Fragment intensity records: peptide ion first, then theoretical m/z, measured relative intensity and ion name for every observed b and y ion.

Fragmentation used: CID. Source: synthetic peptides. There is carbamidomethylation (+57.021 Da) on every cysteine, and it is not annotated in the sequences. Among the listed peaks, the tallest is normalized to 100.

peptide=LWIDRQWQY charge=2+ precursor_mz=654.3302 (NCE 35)
300.1707 19 b_2+
310.1397 7 y_2+
413.2547 3 b_3+
448.2065 1 y_6++
496.2191 7 y_3+
499.7640 7 b_7++
528.2817 3 b_4+
563.7933 100 b_8++
624.2776 7 y_4+
684.3828 5 b_5+
780.3787 4 y_5+
812.4413 14 b_6+
895.4057 10 y_6+
998.5207 20 b_7+
1008.4897 25 y_7+
1126.5792 6 b_8+
1194.5691 1 y_8+

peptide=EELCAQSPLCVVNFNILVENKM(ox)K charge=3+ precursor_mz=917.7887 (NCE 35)
259.0925 1 b_2+
268.6467 1 y_4++
294.1482 1 y_2+
333.1680 1 y_5++
372.1765 1 b_3+
422.2432 1 y_3+
439.2442 1 y_7++
532.2072 2 b_4+
536.2861 1 y_4+
552.8077 1 y_9++
603.2443 2 b_5+
626.3419 1 y_10++
665.3287 2 y_5+
683.3634 3 y_11++
731.3029 5 b_6+
732.8976 3 y_12++
764.3971 2 y_6+
782.4318 7 y_13++
818.3349 4 b_7+
862.4471 6 y_14++
877.4811 2 y_7+
918.9891 1 y_15++
967.5156 63 y_16++
990.5652 1 y_8+
1011.0316 100 y_17++
1028.4717 1 b_9+
1075.0608 38 y_18++
1104.6082 1 y_9+
1110.5793 47 y_19++
1188.5023 1 b_10+
1190.5947 25 y_20++
1229.6089 1 b_21++
1247.1367 6 y_21++
1251.6765 1 y_10+
1287.5708 1 b_11+
1303.1266 1 b_22++
1311.6581 1 y_22++
1365.7195 1 y_11+
1386.6392 1 b_12+
1464.7880 1 y_12+
1500.6821 1 b_13+
1563.8563 1 y_13+
1647.7505 1 b_14+
1723.8870 1 y_14+
1761.7935 1 b_15+
1836.9711 1 y_15+
1874.8776 1 b_16+
1934.0238 1 y_16+

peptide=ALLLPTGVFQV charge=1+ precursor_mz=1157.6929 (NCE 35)
393.2133 1 y_3+
411.2966 1 b_4+
492.2816 1 y_4+
508.3493 1 b_5+
549.3031 1 y_5+
609.3970 2 b_6+
650.3508 1 y_6+
666.4185 2 b_7+
747.4036 100 y_7+
765.4869 24 b_8+
860.4876 27 y_8+
912.5553 16 b_9+
973.5717 6 y_9+
1040.6139 27 b_10+
1086.6558 1 y_10+

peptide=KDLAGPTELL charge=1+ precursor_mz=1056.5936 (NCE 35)
357.2133 2 b_3+
374.2286 1 y_3+
428.2504 2 b_4+
475.2762 1 y_4+
485.2718 5 b_5+
572.3290 9 y_5+
582.3246 1 b_6+
629.3505 17 y_6+
683.3723 8 b_7+
700.3876 7 y_7+
812.4149 45 b_8+
813.4716 12 y_8+
925.4989 100 b_9+
928.4986 3 y_9+

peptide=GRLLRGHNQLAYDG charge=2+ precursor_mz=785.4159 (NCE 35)
327.2139 1 b_3+
354.1296 1 y_3+
425.1667 1 y_4+
440.2980 1 b_4+
452.7648 3 b_8++
459.2092 2 y_8++
516.7941 1 b_9++
538.2507 1 y_5+
565.7705 1 y_10++
573.3362 3 b_10++
596.3991 5 b_5+
608.8547 3 b_11++
622.3126 1 y_11++
653.4205 7 b_6+
666.3093 1 y_6+
690.3864 5 b_12++
747.8998 100 b_13++
790.4795 1 b_7+
904.5224 1 b_8+
917.4112 1 y_8+
974.4326 3 y_9+
1032.5809 1 b_9+
1130.5337 1 y_10+
1243.6178 1 y_11+
1356.7019 1 y_12+
1494.7925 1 b_13+

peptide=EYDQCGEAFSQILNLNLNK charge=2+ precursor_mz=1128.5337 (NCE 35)
374.2398 8 y_3+
408.1401 2 b_3+
488.2827 42 y_4+
535.3218 3 y_9++
536.1987 10 b_4+
601.3668 22 y_5+
652.3721 4 y_11++
696.2294 10 b_5+
715.4097 83 y_6+
780.9227 23 y_14++
828.4938 95 y_7+
860.9380 3 y_15++
882.2934 14 b_7+
924.9673 11 y_16++
941.5778 49 y_8+
953.3306 16 b_8+
982.4807 19 y_17++
1069.6365 31 y_9+
1100.3989 54 b_9+
1156.6685 100 y_10+
1187.4310 9 b_10+
1303.7368 71 y_11+
1315.4895 22 b_11+
1374.7739 74 y_12+
1428.5736 35 b_12+
1503.8165 9 y_13+
1541.6577 44 b_13+
1560.8380 42 y_14+
1655.7006 16 b_14+
1720.8687 15 y_15+
1768.7847 24 b_15+
1848.9272 2 y_16+
1882.8276 4 b_16+
1963.9542 1 y_17+
1995.9116 12 b_17+

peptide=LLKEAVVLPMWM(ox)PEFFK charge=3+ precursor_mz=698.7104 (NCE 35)
227.1754 1 b_2+
278.1787 1 b_5++
294.1812 2 y_2+
334.1761 1 y_5++
355.2704 1 b_3+
377.2471 1 b_7++
407.6938 1 y_6++
433.7891 7 b_8++
441.2496 1 y_3+
482.3155 2 b_9++
484.3130 1 b_4+
500.7335 7 y_7++
547.8358 3 b_10++
555.3501 1 b_5+
566.2537 1 y_8++
570.2922 1 y_4+
614.7801 100 y_9++
640.8754 7 b_11++
654.4185 5 b_6+
667.3450 17 y_5+
671.3221 22 y_10++
714.3931 4 b_12++
720.8563 2 y_11++
753.4869 20 b_7+
762.9195 1 b_13++
770.3906 1 y_12++
814.3804 7 y_6+
827.4408 1 b_14++
866.5710 40 b_8+
870.4304 1 y_14++
900.9750 2 b_15++
934.4779 1 y_15++
963.6237 1 b_9+
991.0199 1 y_16++
1000.4597 8 y_7+
1094.6642 2 b_10+
1131.5002 2 y_8+
1228.5530 19 y_9+
1280.7435 1 b_11+
1341.6370 1 y_10+
1427.7789 1 b_12+

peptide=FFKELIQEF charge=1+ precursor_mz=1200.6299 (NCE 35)
423.1874 4 y_3+
423.2391 4 b_3+
536.2715 5 y_4+
552.2817 29 b_4+
649.3555 8 y_5+
665.3657 32 b_5+
778.3981 100 y_6+
778.4498 100 b_6+
906.4931 49 y_7+
906.5084 49 b_7+
1035.5509 29 b_8+
1053.5615 4 y_8+

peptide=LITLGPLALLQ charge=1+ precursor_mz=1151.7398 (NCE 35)
328.2231 1 b_3+
373.2445 1 y_3+
441.3072 1 b_4+
444.2816 1 y_4+
498.3286 1 b_5+
557.3657 1 y_5+
595.3813 2 b_6+
654.4185 19 y_6+
708.4655 8 b_7+
711.4399 39 y_7+
779.5026 61 b_8+
824.5240 16 y_8+
892.5866 100 b_9+
925.5717 36 y_9+
1005.6707 100 b_10+
1038.6558 1 y_10+

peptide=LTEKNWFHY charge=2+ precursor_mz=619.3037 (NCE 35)
182.0812 1 y_1+
215.1390 6 b_2+
319.1401 30 y_2+
344.1816 3 b_3+
383.6690 1 y_5++
386.7030 1 b_6++
447.7165 9 y_6++
460.2372 1 b_7++
466.2085 14 y_3+
472.2766 13 b_4+
512.2378 18 y_7++
528.7667 100 b_8++
562.7616 42 y_8++
586.3195 7 b_5+
652.2878 12 y_4+
766.3307 33 y_5+
772.3988 8 b_6+
894.4257 20 y_6+
919.4672 39 b_7+
1023.4683 21 y_7+
1056.5261 3 b_8+
1124.5160 3 y_8+

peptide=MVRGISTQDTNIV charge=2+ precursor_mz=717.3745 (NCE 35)
231.1162 1 b_2+
231.1703 1 y_2+
345.2133 1 y_3+
387.2173 2 b_3+
437.2342 1 b_8++
444.2387 2 b_4+
446.2609 1 y_4+
494.7477 1 b_9++
545.2715 2 b_10++
557.3228 10 b_5+
561.2878 1 y_5+
602.2930 18 b_11++
602.3200 18 y_11++
644.3549 4 b_6+
651.8542 2 y_12++
658.8350 100 b_12++
689.3464 5 y_6+
745.4025 3 b_7+
790.3941 2 y_7+
873.4611 6 b_8+
877.4261 5 y_8+
988.4880 5 b_9+
990.5102 1 y_9+
1047.5317 2 y_10+
1089.5358 4 b_10+
1203.5786 6 b_11+
1203.6328 6 y_11+
1316.6627 1 b_12+

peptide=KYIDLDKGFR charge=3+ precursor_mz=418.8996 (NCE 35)
175.1190 3 y_1+
190.1080 1 y_3++
203.1284 1 b_3++
254.1555 16 y_4++
292.1656 1 b_2+
311.6690 4 y_5++
317.1840 1 b_5++
322.1874 2 y_2+
368.2110 100 y_6++
374.6974 1 b_6++
379.2088 29 y_3+
405.2496 2 b_3+
425.7245 5 y_7++
438.7449 1 b_7++
467.2556 1 b_8++
482.2665 25 y_8++
507.3038 8 y_4+
520.2766 16 b_4+
563.7982 86 y_9++
622.3307 4 y_5+
633.3607 2 b_5+
735.4148 2 y_6+
748.3876 5 b_6+
850.4418 5 y_7+
876.4825 1 b_7+
933.5040 1 b_8+
963.5258 1 y_8+